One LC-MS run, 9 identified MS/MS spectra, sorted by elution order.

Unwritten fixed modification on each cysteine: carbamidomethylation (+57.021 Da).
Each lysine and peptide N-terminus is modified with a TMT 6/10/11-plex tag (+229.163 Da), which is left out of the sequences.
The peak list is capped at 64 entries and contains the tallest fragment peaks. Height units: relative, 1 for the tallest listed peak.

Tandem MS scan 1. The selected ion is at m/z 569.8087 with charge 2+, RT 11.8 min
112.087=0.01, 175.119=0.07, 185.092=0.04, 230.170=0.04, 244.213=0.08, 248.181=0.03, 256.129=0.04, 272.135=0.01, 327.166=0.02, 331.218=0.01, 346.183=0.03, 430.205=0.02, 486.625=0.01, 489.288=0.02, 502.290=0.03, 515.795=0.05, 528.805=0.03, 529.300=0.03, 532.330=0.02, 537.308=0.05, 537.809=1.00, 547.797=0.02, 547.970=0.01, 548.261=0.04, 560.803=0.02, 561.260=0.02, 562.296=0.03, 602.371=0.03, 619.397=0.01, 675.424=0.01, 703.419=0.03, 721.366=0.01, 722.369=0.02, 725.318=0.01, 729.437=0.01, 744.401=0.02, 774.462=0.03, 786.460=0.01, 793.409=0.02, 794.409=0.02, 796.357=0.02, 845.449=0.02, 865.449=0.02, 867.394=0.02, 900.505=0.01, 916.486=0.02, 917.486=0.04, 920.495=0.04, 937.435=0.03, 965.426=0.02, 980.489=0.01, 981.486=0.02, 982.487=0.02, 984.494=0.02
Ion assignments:
175.12: y1 +R
331.22: b1 +T
489.29: b3 +GT
602.37: b4 +L
703.42: b5 +T
272.14: y2-17
744.40: y7-64
786.46: b6-64
900.51: b7-64
675.42: a5
537.81: prec-64^2+
560.80: prec-18^2+
112.09: Imm-R-17
230.17: cleaved tag
Matches:
  TGTLTM(ox)NR	probable, 90%
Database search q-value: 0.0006

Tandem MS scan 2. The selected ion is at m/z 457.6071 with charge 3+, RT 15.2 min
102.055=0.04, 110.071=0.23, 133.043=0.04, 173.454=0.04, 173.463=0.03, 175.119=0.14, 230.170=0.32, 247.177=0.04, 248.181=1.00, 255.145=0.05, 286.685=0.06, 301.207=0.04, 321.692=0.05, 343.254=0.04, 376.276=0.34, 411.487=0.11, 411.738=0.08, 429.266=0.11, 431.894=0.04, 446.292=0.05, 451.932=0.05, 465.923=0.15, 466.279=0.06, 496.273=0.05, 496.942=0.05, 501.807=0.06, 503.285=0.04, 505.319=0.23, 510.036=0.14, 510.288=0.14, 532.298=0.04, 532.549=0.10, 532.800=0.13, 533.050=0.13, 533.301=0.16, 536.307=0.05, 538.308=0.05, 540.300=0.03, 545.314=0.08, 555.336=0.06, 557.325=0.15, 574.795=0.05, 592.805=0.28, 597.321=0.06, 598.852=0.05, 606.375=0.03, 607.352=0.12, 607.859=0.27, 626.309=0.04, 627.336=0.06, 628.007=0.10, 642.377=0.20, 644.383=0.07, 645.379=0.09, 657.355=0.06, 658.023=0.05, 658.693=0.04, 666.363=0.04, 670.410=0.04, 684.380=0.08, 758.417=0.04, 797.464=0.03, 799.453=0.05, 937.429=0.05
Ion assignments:
175.12: y1 +R
286.69: y4^2+ +QIR
301.21: b1 +A
429.27: b2 +Q
557.33: b3 +Q
670.41: b4 +L
799.45: b5 +E
598.85: b8^2+ +QIR
555.34: y4-17
684.38: y5-17
797.46: y6-17
540.30: b3-17
451.93: prec-17^3+
102.06: Imm-E
230.17: cleaved tag
Matches:
  AQQLEQIRR	probable, 90%
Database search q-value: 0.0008

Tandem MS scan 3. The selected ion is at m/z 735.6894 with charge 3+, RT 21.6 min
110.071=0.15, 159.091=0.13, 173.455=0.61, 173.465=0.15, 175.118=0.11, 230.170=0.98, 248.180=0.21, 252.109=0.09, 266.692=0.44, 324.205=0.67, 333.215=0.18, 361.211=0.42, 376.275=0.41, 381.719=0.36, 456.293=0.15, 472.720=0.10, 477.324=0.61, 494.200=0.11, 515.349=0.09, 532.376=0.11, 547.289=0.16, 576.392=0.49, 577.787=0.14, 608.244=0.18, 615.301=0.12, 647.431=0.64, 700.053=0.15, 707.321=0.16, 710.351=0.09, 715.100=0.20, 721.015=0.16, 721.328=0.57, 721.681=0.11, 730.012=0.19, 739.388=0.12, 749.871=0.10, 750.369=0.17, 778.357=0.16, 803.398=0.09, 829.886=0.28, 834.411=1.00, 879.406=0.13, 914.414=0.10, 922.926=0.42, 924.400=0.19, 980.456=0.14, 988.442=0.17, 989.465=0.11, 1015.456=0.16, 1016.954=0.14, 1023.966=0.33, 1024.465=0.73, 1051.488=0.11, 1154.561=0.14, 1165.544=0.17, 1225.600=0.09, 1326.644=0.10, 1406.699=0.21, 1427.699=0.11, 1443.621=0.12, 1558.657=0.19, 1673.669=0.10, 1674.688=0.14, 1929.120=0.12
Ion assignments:
376.28: y1 +K
532.38: y2 +R
266.69: y2^2+
324.21: y3^2+ +D
381.72: y4^2+ +D
1154.56: y7 +NYD
577.79: y7^2+
1225.60: y8 +A
1326.64: y9 +T
1427.70: y10 +T
749.87: y11^2+ +A
829.89: y12^2+ +C
922.93: y13^2+ +W
361.21: b1 +M
547.29: b2 +W
707.32: b3 +C
778.36: b4 +A
879.41: b5 +T
980.46: b6 +T
1051.49: b7 +A
1443.62: b10 +NYD
1558.66: b11 +D
1673.67: b12 +D
515.35: y2-17
914.41: y13-17^2+
333.22: a1
730.01: prec-17^3+
159.09: Imm-W
230.17: cleaved tag
750.37: y11^2+ M+1
Matches:
  MWCATTANYDDDRK	secure, 99%
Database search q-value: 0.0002

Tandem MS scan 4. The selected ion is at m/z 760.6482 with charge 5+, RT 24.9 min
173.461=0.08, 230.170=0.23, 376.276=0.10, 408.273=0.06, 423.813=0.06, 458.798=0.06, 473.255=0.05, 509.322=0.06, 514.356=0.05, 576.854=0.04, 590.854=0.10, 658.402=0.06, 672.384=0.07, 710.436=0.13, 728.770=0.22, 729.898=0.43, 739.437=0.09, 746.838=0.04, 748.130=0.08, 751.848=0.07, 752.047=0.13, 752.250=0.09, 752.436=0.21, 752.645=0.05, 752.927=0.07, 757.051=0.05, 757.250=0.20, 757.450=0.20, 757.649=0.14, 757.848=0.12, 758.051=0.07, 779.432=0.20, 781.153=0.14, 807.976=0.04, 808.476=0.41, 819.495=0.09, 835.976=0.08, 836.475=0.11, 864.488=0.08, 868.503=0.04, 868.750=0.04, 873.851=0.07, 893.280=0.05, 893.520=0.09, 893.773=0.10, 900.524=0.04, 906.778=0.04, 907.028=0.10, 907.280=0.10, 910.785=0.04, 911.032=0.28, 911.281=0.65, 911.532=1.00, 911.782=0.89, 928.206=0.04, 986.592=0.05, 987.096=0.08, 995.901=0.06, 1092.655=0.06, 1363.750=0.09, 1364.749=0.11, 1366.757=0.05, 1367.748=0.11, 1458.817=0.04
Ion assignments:
376.28: y1 +K
423.81: y3^2+ +LK
808.48: y10^2+
987.10: y11^2+ +K
658.40: y11^3+
710.44: y13^3+ +GV
748.13: y14^3+ +L
781.15: y15^3+ +V
819.50: y16^3+ +D
873.85: y17^3+ +Y
928.21: y18^3+ +Y
408.27: b3^2+ +VKE
458.80: b4^2+ +T
509.32: b5^2+ +T
590.85: b6^2+ +Y
672.38: b7^2+ +Y
729.90: b8^2+ +D
779.43: b9^2+ +V
835.98: b10^2+ +L
864.49: b11^2+ +G
1092.66: b13^2+ +VK
728.77: b13^3+
757.05: prec-18^5+
757.25: prec-17^5+
514.36: int GVK
230.17: cleaved tag
757.45: prec-17^5+ M+1
757.65: prec-17^5+ M+2
757.85: prec-17^5+ M+3
836.48: b10^2+ M+1
Matches:
  VKETTYYDVLGVKPNATQEELKK	secure, 99%
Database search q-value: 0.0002

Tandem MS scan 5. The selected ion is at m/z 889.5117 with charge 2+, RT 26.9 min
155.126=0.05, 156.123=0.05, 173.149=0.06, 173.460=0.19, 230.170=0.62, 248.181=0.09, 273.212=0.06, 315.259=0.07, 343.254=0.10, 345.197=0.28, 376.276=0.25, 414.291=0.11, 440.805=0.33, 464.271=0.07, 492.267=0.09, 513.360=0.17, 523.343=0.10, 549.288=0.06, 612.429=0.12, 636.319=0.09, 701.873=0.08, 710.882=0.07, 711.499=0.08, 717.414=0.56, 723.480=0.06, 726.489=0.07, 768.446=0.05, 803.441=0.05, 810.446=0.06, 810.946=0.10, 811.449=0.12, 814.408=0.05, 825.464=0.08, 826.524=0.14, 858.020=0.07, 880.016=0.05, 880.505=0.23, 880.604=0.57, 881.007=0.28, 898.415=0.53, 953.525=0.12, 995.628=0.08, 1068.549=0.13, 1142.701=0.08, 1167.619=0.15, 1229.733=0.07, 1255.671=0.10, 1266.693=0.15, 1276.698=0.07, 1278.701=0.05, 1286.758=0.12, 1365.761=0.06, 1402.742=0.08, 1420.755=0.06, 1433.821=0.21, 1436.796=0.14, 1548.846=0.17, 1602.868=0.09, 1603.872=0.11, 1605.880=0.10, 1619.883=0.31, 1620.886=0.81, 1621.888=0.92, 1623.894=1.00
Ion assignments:
376.28: y1 +K
523.34: y2 +F
880.60: y3 +K
995.63: y4 +D
1142.70: y5 +F
1229.73: y6 +S
1286.76: y7 +G
1433.82: y8 +F
717.41: y8^2+
345.20: b1 +D
492.27: b2 +F
549.29: b3 +G
636.32: b4 +S
898.42: b6 +FD
1255.67: b7 +K
1402.74: b8 +F
701.87: b8^2+
464.27: a2
880.51: prec-18^2+
230.17: cleaved tag
881.01: prec-18^2+ M+1
Matches:
  DFGSFDKFK	secure, 99%
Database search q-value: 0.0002

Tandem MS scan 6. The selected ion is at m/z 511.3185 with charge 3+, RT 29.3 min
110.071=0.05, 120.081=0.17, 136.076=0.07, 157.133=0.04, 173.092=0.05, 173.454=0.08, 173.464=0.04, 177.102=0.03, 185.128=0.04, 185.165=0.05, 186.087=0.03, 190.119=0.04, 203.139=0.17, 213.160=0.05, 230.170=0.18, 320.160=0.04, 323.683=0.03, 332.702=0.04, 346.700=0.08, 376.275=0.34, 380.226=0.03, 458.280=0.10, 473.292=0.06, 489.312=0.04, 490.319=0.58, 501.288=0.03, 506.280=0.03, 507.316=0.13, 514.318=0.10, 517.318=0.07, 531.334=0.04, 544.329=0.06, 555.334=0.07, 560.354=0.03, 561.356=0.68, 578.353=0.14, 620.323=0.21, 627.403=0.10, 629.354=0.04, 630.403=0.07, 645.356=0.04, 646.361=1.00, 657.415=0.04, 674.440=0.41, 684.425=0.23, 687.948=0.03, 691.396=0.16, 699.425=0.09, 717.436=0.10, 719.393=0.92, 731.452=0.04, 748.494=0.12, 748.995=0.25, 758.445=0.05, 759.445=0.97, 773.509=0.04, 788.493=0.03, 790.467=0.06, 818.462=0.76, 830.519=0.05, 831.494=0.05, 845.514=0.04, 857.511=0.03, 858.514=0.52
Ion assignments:
376.28: y1 +K
490.32: y2 +N
561.36: y3 +A
674.44: y4 +L
773.51: y5 +V
531.33: b3 +STL
646.36: b4 +D
759.45: b5 +I
858.51: b6 +V
473.29: y2-17
544.33: y3-17
657.42: y4-17
731.45: a5
830.52: a6
157.13: int LA-28
185.13: int LA
185.17: int IV-28
186.09: int AN
213.16: int IV
230.17: cleaved tag
Matches:
  STLDIVLANK	secure, 99%
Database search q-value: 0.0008

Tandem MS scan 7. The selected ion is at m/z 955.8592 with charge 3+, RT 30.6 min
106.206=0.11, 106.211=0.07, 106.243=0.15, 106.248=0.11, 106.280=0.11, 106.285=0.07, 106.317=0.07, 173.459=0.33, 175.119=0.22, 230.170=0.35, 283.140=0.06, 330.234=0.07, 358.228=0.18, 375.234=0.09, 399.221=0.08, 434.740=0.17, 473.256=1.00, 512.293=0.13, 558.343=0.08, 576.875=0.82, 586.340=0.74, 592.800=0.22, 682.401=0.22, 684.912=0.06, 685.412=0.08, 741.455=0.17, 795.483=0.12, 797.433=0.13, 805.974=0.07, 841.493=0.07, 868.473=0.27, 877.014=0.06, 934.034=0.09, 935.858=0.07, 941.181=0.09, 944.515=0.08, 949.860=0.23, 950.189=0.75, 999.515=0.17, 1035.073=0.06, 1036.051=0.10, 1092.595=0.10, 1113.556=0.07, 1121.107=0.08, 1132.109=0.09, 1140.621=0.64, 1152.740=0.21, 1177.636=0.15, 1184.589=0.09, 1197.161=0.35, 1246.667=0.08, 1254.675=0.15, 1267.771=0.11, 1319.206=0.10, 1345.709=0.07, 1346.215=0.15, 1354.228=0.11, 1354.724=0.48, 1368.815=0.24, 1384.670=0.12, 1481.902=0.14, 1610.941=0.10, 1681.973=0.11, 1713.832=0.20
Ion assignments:
175.12: y1 +R
375.23: y3 +SL
512.29: y4 +H
682.40: y6 +GL
795.48: y7 +L
1152.74: y8 +K
576.88: y8^2+
1267.77: y9 +D
1368.82: y10 +T
684.91: y10^2+
1481.90: y11 +I
741.46: y11^2+
1610.94: y12 +E
805.97: y12^2+
1681.97: y13 +A
841.49: y13^2+
877.01: y14^2+ +A
934.03: y15^2+ +N
1035.07: y17^2+ +AM
1140.62: y19^2+ +PN
1197.16: y20^2+ +L
1254.68: y21^2+ +D
358.23: b1 +Q
473.26: b2 +D
586.34: b3 +L
797.43: b5 +PN
868.47: b6 +A
999.52: b7 +M
1113.56: b8 +N
1184.59: b9 +A
1384.67: b11 +AE
1713.83: b14 +ITD
1036.05: b15^2+ +K
1092.60: b16^2+ +L
1121.11: b17^2+ +G
1177.64: b18^2+ +L
1132.11: y19-17^2+
330.23: a1
558.34: a3
949.86: prec-18^3+
950.19: prec-17^3+
283.14: int PNA
230.17: cleaved tag
685.41: y10^2+ M+1
Matches:
  QDLPNAMNAAEITDKLGLHSLR	secure, 99%
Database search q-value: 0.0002

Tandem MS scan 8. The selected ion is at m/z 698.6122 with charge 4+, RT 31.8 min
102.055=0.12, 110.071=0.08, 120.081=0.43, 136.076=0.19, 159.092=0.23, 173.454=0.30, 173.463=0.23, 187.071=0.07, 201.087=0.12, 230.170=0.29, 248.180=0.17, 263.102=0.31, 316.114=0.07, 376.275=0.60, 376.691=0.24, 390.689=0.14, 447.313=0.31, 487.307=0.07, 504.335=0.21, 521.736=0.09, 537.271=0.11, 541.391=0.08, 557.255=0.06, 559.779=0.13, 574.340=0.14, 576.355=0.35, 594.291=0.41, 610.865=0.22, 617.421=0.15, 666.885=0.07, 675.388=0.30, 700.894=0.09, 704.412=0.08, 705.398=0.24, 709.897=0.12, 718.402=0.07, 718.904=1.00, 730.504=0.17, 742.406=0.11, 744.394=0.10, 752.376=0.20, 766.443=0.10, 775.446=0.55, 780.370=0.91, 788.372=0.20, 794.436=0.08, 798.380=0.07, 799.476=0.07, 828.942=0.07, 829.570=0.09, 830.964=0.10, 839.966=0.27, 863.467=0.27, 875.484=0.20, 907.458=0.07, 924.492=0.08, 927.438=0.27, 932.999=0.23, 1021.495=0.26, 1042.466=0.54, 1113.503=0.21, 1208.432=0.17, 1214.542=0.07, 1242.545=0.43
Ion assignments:
376.28: y1 +K
447.31: y2 +A
576.36: y3 +E
705.40: y4 +E
863.47: y6 +GT
610.87: y7^2+ +K
675.39: y8^2+ +E
718.90: y9^2+ +S
775.45: y10^2+ +L
839.97: y11^2+ +E
875.48: y12^2+ +A
933.00: y13^2+ +D
537.27: b2 +FC
594.29: b3 +G
780.37: b4 +W
927.44: b5 +F
1042.47: b6 +D
1113.50: b7 +A
1242.55: b8 +E
709.90: y9-18^2+
766.44: y10-18^2+
830.96: y11-18^2+
924.49: y13-17^2+
752.38: a4
1214.54: a8
187.07: int DA
201.09: int AE
263.10: int FD
316.11: int DAE
487.31: int EK
574.34: int SEK
102.06: Imm-E
120.08: Imm-F
159.09: Imm-W
230.17: cleaved tag
Matches:
  FCGWFDAELSEKGTEEAK	secure, 99%
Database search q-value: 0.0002

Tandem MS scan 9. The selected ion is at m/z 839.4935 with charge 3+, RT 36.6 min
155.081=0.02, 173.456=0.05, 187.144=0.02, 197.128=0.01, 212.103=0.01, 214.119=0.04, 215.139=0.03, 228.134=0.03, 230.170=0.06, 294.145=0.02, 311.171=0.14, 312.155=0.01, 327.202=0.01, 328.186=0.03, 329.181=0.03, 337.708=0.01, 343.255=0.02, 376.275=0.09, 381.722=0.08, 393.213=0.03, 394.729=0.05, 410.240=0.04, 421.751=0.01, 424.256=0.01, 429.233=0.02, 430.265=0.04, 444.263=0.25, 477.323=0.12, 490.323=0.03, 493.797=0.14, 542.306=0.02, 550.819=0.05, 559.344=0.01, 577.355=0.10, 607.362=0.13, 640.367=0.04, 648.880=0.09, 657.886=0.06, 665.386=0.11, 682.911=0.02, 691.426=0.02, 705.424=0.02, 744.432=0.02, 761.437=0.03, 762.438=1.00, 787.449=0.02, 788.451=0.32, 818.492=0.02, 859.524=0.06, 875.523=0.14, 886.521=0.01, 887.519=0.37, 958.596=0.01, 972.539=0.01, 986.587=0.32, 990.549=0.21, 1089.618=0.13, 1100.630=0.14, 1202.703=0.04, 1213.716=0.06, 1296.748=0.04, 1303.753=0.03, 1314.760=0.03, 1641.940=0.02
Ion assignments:
376.28: y1 +K
477.32: y2 +T
665.39: y4 +GM
762.44: y5 +P
381.72: y5^2+
875.52: y6 +L
990.55: y7 +D
1089.62: y8 +V
1202.70: y9 +L
1303.75: y10 +T
343.26: b1 +I
490.32: b2 +F
577.36: b3 +S
788.45: b5 +PN
887.52: b6 +V
986.59: b7 +V
1100.63: b8 +N
1213.72: b9 +L
1314.76: b10 +T
1641.94: b13 +LVD
744.43: y5-18
972.54: y7-18
559.34: b3-18
1296.75: b10-18
859.52: a6
958.60: a7
155.08: int PG
187.14: int LT-28
197.13: int LT-18
212.10: int PN
214.12: int NV
215.14: int LT
228.13: int NL
311.17: int PNV
327.20: int VNL
328.19: int LVD
329.18: int NLT
410.24: int PNVV
429.23: int TLVD
230.17: cleaved tag
Matches:
  IFSPNVVNLTLVDLPGMTK	secure, 99%
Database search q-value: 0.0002

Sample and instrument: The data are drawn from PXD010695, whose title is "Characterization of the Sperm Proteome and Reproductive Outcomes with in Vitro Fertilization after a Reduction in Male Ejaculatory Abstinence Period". Sample origin: Homo sapiens. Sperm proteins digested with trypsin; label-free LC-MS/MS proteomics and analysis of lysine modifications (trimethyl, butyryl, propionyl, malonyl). The sample: material: sperm from semen; clinical group: normal. The peptides come from proteins digested with trypsin. Instrument: Orbitrap Fusion (fragmentation by HCD).